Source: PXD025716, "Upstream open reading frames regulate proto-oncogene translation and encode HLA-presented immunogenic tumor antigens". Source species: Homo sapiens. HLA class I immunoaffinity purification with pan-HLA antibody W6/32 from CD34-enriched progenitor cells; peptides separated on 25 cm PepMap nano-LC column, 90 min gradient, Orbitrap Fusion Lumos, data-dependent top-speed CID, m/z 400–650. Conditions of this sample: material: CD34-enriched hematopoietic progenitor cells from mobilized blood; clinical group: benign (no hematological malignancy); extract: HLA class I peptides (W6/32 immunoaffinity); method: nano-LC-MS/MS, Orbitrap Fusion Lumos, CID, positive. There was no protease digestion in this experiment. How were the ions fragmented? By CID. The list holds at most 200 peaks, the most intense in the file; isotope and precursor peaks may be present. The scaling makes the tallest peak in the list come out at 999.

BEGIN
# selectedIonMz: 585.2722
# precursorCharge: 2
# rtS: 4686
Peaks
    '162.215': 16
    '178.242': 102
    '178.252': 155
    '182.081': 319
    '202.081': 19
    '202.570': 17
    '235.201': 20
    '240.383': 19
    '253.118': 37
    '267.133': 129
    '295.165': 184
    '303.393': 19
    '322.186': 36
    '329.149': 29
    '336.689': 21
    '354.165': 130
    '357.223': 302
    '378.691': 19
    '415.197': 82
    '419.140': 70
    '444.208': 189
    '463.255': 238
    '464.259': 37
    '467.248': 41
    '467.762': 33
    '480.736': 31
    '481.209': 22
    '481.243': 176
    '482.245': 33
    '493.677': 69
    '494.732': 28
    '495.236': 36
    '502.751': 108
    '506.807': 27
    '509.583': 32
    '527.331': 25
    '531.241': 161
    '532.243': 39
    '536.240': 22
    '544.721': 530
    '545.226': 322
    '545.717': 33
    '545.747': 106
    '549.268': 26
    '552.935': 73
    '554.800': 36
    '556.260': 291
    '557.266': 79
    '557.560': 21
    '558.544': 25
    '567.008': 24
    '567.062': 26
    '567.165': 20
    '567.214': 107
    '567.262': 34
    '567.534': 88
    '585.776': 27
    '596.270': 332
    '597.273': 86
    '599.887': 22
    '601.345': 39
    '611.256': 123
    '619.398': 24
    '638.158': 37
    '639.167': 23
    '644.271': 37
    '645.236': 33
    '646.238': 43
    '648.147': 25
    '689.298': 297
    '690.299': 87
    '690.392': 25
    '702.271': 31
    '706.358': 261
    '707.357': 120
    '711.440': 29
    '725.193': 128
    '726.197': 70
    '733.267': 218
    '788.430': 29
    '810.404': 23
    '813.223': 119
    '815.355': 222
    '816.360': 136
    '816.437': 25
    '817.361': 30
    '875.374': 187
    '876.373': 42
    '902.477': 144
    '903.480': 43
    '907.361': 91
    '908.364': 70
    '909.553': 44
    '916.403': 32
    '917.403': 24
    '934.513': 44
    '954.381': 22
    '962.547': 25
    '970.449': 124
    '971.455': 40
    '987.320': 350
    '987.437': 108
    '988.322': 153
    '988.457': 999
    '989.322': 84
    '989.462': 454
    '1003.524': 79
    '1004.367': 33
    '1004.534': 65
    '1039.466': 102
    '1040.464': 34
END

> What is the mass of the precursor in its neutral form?
1168.530 Da, calculated as (m/z − 1.00728) × 2.

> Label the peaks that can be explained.
988.457 (b8) | 989.462 (b8 iso1) | 596.270 (y4) | 182.081 (y1) | 689.298 (b6) | 556.260 (b5-18) | 875.374 (b7) | 295.165 (y2) | 481.243 (y3) | 970.449 (b8-18) | 690.299 (b6 iso1) | 597.273 (y4 iso1) | 415.197 (int. DWL) | 557.266 (b5-18 iso1) | 876.373 (b7 iso1) | 971.455 (b8-18 iso1) | 482.245 (y3 iso1)

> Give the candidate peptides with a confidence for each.
LTETEDWLY (99%)
Probably mixed in: KIFEGMPVTF, 2+, precursor 584.81. Ions: 267.133 (y2) | 463.255 (y4) | 706.358 (b6) | 902.477 (b8) | 1003.524 (b9)